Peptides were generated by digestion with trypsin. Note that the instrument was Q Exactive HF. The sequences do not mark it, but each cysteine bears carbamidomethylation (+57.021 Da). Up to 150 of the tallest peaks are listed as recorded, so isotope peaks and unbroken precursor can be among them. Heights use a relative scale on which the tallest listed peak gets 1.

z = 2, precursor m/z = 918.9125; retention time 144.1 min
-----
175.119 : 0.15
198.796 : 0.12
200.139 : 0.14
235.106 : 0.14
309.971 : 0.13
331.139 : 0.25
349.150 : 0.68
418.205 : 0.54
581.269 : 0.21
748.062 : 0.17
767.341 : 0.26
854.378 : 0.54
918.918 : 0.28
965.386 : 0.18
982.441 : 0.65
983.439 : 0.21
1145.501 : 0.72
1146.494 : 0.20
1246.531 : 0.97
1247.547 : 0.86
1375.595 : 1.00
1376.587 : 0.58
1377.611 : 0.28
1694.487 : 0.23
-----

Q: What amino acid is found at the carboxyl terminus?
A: Arginine, R.

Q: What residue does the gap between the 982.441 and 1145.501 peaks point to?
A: Gap: 163.060 | Match: tyrosine (Y) | Residue mass: 163.063

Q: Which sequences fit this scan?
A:
1) FSNLETYQSWYGGER (confidence 99%)

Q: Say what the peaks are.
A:
| m/z | ion |
|---|---|
| 175.12 | y1 |
| 235.11 | b2 |
| 331.14 | b3-H2O |
| 349.15 | b3 |
| 418.21 | y4 |
| 581.27 | y5 |
| 767.34 | y6 |
| 854.38 | y7 |
| 918.92 | precursor^2 |
| 982.44 | y8 |
| 983.44 | y8 isotope |
| 1145.50 | y9 |
| 1146.49 | y9 isotope |
| 1246.53 | y10 |
| 1375.60 | y11 |
| 1376.59 | y11 isotope |

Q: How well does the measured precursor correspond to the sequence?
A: Theoretical m/z 918.9130; mass error -0.6 ppm.